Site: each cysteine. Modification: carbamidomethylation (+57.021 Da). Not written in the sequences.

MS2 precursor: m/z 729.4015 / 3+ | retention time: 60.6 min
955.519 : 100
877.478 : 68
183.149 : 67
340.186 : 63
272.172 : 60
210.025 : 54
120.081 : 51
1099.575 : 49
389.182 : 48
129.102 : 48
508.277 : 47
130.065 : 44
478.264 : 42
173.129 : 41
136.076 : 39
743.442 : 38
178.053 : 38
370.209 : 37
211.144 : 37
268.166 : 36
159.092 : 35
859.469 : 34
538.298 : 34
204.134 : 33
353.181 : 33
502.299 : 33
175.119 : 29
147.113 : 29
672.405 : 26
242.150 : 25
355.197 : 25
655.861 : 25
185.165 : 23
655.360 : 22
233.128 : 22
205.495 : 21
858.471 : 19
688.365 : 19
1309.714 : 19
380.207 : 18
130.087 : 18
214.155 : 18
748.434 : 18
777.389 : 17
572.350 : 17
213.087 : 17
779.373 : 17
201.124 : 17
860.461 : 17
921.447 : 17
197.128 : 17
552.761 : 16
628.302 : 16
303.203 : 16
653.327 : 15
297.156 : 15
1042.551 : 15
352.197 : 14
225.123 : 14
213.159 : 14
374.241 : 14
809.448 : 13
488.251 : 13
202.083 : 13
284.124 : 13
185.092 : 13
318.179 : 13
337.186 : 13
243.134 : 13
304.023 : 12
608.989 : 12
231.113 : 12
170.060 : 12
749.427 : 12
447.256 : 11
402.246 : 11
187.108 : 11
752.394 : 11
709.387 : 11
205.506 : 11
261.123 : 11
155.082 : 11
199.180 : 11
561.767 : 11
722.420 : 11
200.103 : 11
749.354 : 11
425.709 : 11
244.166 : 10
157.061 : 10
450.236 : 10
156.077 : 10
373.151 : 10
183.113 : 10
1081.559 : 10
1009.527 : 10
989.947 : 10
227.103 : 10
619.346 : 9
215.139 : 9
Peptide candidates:
#1 QLQPAPLEPLGSPDAGLGAAVGK (prob. 99%)
PTMs: none | Elemental formula: C97H160N26O31 | Calculated monoisotopic mass: 2185.1743 Da | Precursor error: +3.8 ppm | Intensity explained: 48% | Protein's organism: Homo sapiens | Precursor neutral mass: 2185.183 Da | Order not fixed by the main ion series: Q1-L2, P6-L7, P9-L10, G16-L17, G18-A19
Peaks accounted for: y1-H2O+ 129.102 | y1-NH3+ 130.087 | y1+ 147.113 | y2-NH3+ 187.108 | int(GAA) 200.103 | y2+ 204.134 | a2+ 214.155 | b2-NH3+ 225.123 | b2+ 242.150 | int(PLG) 268.166 | int(PDA) 284.124 | int(QPA) 297.156 | y3+ 303.203 | int(PLE) 340.186 | b3-H2O+ 352.197 | b3-NH3+ 353.181 | int(PLGS) 355.197 | b3+ 370.209 | y4+ 374.241 | b4-NH3+ 450.236 | y11++ 478.264 | y6+ 502.299 | int(PAPLE) 508.277 | b5+ 538.298 | y15++ 655.360 | y15++ 13C 655.861 | y8+ 672.405 | y9+ 743.442 | b7+ 748.434 | y10+ 858.471 | b8-H2O+ 859.469 | y19++ 860.461 | b8+ 877.478 | y11+ 955.519 | y12+ 1042.551 | y13-H2O+ 1081.559 | y13+ 1099.575 | y15+ 1309.714

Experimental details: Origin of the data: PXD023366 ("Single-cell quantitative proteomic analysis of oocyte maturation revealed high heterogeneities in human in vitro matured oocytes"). organism=Homo sapiens. Digest: trypsin. Instrument: Q Exactive HF, HCD.